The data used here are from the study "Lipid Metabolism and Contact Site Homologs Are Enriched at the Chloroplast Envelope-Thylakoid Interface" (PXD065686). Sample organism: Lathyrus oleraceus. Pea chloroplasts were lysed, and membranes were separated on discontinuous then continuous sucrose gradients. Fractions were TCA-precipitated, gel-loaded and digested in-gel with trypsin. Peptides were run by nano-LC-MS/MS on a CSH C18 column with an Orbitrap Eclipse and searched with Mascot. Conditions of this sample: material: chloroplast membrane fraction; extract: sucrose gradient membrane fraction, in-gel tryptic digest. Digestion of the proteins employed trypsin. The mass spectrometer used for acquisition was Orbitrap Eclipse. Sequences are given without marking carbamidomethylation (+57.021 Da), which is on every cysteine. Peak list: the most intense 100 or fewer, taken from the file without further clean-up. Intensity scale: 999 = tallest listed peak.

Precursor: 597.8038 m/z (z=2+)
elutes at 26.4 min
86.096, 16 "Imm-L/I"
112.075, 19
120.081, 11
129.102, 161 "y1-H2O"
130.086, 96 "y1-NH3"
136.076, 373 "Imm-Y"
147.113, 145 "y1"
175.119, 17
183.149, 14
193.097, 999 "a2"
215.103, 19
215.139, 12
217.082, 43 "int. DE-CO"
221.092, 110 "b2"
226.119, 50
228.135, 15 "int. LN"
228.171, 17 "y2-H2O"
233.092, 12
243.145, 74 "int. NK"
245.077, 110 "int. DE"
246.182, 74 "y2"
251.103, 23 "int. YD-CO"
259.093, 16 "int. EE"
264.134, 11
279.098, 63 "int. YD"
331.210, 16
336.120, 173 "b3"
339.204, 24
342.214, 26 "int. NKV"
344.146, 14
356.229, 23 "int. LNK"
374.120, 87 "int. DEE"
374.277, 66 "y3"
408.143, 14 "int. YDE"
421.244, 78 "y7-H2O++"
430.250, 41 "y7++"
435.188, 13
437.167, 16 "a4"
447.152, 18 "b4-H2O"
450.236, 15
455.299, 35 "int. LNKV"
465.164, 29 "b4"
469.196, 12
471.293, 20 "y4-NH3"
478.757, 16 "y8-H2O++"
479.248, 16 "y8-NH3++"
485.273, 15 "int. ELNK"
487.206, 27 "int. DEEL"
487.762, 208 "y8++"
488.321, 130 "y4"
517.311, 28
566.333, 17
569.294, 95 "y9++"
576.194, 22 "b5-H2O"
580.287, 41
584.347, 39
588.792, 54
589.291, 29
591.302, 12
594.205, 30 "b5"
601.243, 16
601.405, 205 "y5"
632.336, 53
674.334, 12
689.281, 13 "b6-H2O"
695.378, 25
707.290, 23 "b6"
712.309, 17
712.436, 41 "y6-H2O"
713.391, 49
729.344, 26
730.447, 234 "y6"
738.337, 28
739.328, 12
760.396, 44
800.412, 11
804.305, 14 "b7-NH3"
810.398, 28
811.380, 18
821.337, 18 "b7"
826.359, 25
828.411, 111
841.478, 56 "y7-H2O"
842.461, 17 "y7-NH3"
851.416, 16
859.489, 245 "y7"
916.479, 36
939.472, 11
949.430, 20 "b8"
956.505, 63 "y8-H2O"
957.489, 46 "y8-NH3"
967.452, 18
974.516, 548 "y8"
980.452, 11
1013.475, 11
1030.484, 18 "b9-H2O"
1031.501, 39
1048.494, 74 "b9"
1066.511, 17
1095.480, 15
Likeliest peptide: GYDEELNKVK (confidence 99%)
Monoisotopic mass: 1193.5928 Da
Error: +0.2 ppm
Backbone bonds with an ion: 9 of 9
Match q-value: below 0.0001
Species: Pisum sativum
Measured neutral mass: 1193.593 Da
Order not fixed by the main ion series: none